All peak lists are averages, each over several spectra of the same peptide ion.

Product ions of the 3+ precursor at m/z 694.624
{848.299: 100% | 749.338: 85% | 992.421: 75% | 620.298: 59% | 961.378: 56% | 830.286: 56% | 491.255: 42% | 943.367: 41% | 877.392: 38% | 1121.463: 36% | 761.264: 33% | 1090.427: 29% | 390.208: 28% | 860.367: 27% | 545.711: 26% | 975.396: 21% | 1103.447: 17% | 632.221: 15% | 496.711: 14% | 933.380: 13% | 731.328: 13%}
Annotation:
390.208	y3
491.255	y4
620.298	y5
749.338	y6
877.392	y7
992.421	y8
496.711	y8^2+
1121.463	y9
632.221	b5
761.264	b6
848.299	b7
961.378	b8
1090.427	b9
545.711	b9^2+
731.328	y6-H2O
860.367	y7-NH3
975.396	y8-NH3
1103.447	y9-H2O
830.286	b7-H2O
943.367	b8-H2O
933.380	a8
Best hit: YSHEDESLEDQEETGWK 99%
PTMs: none
Calculated monoisotopic mass: 2080.8498 Da
Share of listed intensity explained: 100%
Order not fixed by the main ion series: Y1-D5, G15-K17

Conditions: The sample analysed here came from Zea mays. Which fragmentation method? CID.